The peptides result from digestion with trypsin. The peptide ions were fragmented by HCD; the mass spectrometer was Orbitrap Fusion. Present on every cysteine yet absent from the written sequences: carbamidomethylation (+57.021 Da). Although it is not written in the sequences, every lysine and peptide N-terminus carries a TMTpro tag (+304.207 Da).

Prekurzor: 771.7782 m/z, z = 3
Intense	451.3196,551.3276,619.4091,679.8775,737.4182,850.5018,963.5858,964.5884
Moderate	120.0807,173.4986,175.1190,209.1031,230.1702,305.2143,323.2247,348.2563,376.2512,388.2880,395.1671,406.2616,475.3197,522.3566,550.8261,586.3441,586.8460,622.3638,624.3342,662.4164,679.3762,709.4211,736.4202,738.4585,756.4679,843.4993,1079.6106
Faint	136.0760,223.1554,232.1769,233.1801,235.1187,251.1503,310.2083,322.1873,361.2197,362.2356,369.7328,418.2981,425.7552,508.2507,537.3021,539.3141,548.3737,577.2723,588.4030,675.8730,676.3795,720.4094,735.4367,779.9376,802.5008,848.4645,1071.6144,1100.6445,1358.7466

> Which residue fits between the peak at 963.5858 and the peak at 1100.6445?
They sit 137.0587 apart, and that matches histidine (H) (residue mass 137.0589).

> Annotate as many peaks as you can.
451.32 (y1 +K), 522.36 (y2 +A), 619.41 (y3 +P), 310.21 (y3^2), 756.47 (y4 +H), 843.50 (y5 +S), 1071.61 (y7 +DI), 675.87 (y10^2 +HAA), 406.26 (b1 +T), 537.30 (b2 +M), 624.33 (b3 +S), 737.42 (b4 +L), 850.50 (b5 +I), 963.59 (b6 +L), 1100.64 (b7 +H), 550.83 (b7^2), 586.34 (b8^2 +A), 679.38 (b10^2 +AD), 738.46 (y4-H2O), 709.42 (a4), 209.10 (int HA), 223.16 (int LH-CO), 235.12 (int HP), 251.15 (int LH), 322.19 (int LHA), 395.17 (int HAAD), 305.21 (whole tag), 676.38 (y10^2 13C), 964.59 (b6 13C)

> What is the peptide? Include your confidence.
TMSLILHAADISHPAK
Chance of being right: 99%